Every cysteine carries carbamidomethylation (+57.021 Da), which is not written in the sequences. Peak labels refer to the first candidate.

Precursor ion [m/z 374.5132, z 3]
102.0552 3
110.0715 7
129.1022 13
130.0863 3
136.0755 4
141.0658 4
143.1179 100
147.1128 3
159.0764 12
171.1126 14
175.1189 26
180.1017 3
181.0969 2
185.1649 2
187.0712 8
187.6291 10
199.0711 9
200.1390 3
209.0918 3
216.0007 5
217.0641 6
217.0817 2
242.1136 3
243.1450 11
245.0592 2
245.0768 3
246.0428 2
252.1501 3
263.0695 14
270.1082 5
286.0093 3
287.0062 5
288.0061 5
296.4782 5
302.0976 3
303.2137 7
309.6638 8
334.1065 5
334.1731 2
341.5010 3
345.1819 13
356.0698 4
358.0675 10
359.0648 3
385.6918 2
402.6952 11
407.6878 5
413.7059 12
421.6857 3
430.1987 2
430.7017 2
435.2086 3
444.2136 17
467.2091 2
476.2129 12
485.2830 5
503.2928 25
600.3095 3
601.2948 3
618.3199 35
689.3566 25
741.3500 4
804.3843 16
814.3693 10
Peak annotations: 175.1189 (y1 +R) | 303.2137 (y2 +K) | 187.6291 (y3^2 +A) | 503.2928 (y4 +E) | 252.1501 (y4^2) | 618.3199 (y5 +D) | 309.6638 (y5^2) | 689.3566 (y6 +A) | 345.1819 (y6^2) | 804.3843 (y7 +D) | 402.6952 (y7^2) | 476.2129 (y8^2 +M[Oxidation]) | 171.1126 (b2 +GL) | 485.2830 (y4-H2O) | 243.1450 (y4-H2O^2) | 600.3095 (y5-H2O) | 601.2948 (y5-NH3) | 444.2136 (y8-CH4SO^2) | 467.2091 (y8-H2O^2) | 143.1179 (a2) | 159.0764 (int(DA-CO)) | 187.0712 (int(DA)) | 200.1390 (int(AK)) | 217.0817 (int(DE-CO)) | 245.0768 (int(DE)) | 263.0695 (int(M[Oxidation]D)) | 302.0976 (int(DAD)) | 334.1065 (int(M[Oxidation]DA)) | 102.0552 (immonium E)
Proposed sequence: GLM[Oxidation]DADEAKR 0.99
Formula: C44H76N14O18S; Precursor error: -0.4 ppm; Neutral mass: 1120.518 Da

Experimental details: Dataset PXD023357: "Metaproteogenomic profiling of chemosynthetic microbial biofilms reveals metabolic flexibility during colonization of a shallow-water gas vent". Sample details: organism: microbial mat metagenome (Epsilon- and Gammaproteobacteria); material: filamentous microbial biofilm; setting: shallow-water marine gas vent, about 3 m depth; extract: total protein, Laemmli buffer and urea, in-gel trypsin digest; method: label-free nanoLC-MS/MS, C18, Q Exactive HF, data-dependent acquisition. The peptides come from proteins digested with trypsin.